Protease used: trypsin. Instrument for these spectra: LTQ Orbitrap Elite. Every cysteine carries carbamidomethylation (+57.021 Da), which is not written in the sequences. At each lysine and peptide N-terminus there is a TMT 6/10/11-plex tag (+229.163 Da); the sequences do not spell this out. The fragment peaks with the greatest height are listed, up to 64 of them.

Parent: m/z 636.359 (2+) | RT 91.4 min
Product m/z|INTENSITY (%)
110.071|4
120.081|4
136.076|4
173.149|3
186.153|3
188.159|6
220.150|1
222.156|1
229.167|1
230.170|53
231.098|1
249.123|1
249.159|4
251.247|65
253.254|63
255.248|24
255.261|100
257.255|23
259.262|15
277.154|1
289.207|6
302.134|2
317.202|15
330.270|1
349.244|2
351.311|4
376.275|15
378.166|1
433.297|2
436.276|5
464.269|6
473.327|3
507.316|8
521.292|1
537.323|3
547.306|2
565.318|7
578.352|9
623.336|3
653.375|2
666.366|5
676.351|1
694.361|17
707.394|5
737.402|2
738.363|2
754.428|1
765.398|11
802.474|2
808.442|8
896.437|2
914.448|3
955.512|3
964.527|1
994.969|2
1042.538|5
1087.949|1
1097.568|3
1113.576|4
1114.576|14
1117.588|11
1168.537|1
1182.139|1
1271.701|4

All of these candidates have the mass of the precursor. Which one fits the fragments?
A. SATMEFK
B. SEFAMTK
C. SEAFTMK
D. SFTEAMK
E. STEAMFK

Choice D (SFTEAMK).

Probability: 0.99
Ions assigned: 120.081 -> immonium F | 230.170 -> cleaved tag | 289.207 -> a1 | 302.134 -> internal-TEA | 317.202 -> b1 | 376.275 -> y1 | 378.166 -> internal-FTE | 436.276 -> a2 | 464.269 -> b2 | 507.316 -> y2 | 537.323 -> a3 | 547.306 -> b3-H2O | 565.318 -> b3 | 578.352 -> y3 | 666.366 -> a4 | 676.351 -> b4-H2O | 694.361 -> b4 | 707.394 -> y4 | 737.402 -> a5 | 765.398 -> b5 | 808.442 -> y5 | 896.437 -> b6 | 955.512 -> y6 | 1271.701 -> prec